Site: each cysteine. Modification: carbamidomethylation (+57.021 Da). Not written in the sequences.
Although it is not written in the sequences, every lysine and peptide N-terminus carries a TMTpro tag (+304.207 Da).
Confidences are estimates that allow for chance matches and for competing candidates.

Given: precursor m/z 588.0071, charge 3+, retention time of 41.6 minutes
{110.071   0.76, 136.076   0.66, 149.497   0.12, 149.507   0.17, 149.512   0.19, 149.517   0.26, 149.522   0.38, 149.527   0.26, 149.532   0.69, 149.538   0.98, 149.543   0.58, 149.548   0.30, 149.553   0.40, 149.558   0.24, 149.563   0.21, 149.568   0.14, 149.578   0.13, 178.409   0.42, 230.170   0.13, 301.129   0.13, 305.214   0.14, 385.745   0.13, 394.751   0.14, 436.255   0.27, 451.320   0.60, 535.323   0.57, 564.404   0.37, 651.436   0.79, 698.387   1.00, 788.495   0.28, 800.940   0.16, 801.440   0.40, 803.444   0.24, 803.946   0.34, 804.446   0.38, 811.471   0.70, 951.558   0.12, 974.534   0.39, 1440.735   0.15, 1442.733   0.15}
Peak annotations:
451.320 → y(1)+ +K
564.404 → y(2)+ +L
651.436 → y(3)+ +S
788.495 → y(4)+ +H
394.751 → y(4)++
951.558 → y(5)+ +Y
436.255 → b(1)+ +M
535.323 → b(2)+ +V
698.387 → b(3)+ +Y
811.471 → b(4)+ +I
974.534 → b(5)+ +Y
385.745 → y(4)-H2O++
301.129 → internal YH
110.071 → imm H
136.076 → imm Y
305.214 → intact tag
Suggested sequence: MVYIYHSLK
Estimated probability: 90%
Elemental formula: C71[13C]14H134N14[15N]4O19S; Theoretical neutral mass: 1761.0144 Da; Protein: Ribosomal oxygenase 2 (RIOX2, Q8IUF8); Position in protein: 390-398; Organism: Homo sapiens

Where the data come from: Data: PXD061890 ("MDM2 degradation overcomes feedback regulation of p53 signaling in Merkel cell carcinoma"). The sample was obtained from Homo sapiens. For digestion, trypsin was used. MS/MS on Orbitrap Fusion Lumos, fragmentation by HCD.